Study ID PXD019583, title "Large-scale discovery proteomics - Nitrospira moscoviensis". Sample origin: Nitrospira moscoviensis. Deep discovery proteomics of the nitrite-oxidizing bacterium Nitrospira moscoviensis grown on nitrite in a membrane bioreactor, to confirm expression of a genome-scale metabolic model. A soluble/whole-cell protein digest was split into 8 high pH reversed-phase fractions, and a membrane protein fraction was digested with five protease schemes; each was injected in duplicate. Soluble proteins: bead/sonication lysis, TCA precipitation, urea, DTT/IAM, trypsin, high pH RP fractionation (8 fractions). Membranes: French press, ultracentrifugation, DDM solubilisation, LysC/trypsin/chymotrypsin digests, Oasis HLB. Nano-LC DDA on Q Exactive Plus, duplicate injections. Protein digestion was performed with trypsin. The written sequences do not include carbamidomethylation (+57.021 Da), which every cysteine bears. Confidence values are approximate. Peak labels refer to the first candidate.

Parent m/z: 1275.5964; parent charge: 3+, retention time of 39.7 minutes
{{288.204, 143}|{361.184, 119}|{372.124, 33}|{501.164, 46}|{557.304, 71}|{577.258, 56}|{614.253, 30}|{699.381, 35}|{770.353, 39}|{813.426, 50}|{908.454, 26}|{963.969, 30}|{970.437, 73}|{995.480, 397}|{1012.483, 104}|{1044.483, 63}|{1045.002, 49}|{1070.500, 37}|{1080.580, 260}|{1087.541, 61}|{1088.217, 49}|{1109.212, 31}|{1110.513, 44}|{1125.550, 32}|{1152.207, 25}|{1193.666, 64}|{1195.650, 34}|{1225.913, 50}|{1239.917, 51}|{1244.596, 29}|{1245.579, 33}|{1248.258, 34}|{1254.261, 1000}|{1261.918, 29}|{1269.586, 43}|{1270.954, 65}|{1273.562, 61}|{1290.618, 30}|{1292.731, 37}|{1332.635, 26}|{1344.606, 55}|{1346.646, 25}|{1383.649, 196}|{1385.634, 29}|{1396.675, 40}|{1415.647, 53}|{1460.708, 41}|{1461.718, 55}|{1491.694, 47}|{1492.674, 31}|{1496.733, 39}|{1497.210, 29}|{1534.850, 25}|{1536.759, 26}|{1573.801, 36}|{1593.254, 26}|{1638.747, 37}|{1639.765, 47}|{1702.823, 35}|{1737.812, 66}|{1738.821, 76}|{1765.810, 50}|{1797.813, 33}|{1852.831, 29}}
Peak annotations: y3+ 361.184 | y5+ 577.258 | y8+ 908.454 | y9+ 995.480 | y10+ 1110.513 | y11+ 1273.562 | y12+ 1344.606 | y13+ 1491.694 | y14+ 1638.747 | y15+ 1737.812 | y16+ 1852.831 | y20++ 1125.550 | y24++ 1290.618 | y27++ 1492.674 | b3+ 372.124 | b4+ 501.164 | b5+ 614.253 | b6+ 770.353 | b8+ 970.437 | b19++ 1044.483 | b25++ 1415.647 | prec-CH4SO+++ 1254.261 | prec-H2O+++ 1269.586 | y15+ iso1 1738.821
Best match: [Gln->pyro-Glu]-QMEEIRAEQM[Oxidation]ASATAGLRDVFFAYDSFAISEEGR
How sure: high
Modified residues: cyclisation to pyroglutamate on the N-terminus and oxidation on M10
Chemical formula: C165H250N44O57S2
Calculated monoisotopic mass: 3823.7458 Da
Error: +5.6 ppm
Explained intensity: 54%
Bond coverage: 19 of 33
From protein: Peptidoglycan-associated protein (pal, A0A0K2GHI3)
Organism: Nitrospira moscoviensis
Observed mass: 3823.767 Da